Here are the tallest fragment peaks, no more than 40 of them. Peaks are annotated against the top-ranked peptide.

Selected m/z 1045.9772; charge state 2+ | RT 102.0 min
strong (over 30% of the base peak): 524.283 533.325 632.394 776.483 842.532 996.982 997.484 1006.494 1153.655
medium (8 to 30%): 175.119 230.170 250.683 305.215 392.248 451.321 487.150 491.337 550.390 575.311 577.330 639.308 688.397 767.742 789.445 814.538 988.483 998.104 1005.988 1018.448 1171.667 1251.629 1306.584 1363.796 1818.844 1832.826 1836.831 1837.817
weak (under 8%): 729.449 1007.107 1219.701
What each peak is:
- 997.484: prec-H3PO4^2+ iso1
- 996.982: prec-H3PO4^2+
- 524.283: y4
- 175.119: y1
- 575.311: b3-H3PO4
- 305.215: whole tag
- 392.248: b1
- 1018.448: y8
- 688.397: b4-H3PO4
- 639.308: y5
- 789.445: b5-H3PO4
- 1818.844: b13-H3PO4
Putative IDs:
#1 (+304.21)-SNS(+79.97)LTWYSEDSYVR - 0.90
#2 (+304.21)-SNSLT(+79.97)WYSEDSYVR - 0.05
Chemical formula: C83[13C]7H133N20[15N]2O33P | Monoisotopic mass: 2089.9319 Da | Precursor error: +3.8 ppm | Explained intensity: 36% | Backbone bonds with an ion: 5 of 13 | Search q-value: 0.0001 | From protein: Amyloid-beta A4 precursor protein-binding family B member 3 (Apbb3, Q8R1C9) | Measured neutral mass: 2089.940 Da

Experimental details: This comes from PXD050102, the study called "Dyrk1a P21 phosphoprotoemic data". The origin of the sample is Mus musculus. Whole brains snap-frozen, trypsin-digested, fractionated by solid-phase extraction; phosphopeptides enriched by site-specific antibody immunoaffinity (protein A beads); LC-MS/MS on Orbitrap Fusion. Recorded for this sample: material: whole brain; time: postnatal day 21; extract: phosphopeptide immunoaffinity enrichment. Proteolysis: trypsin. Acquisition details: instrument Orbitrap Fusion, fragmentation HCD.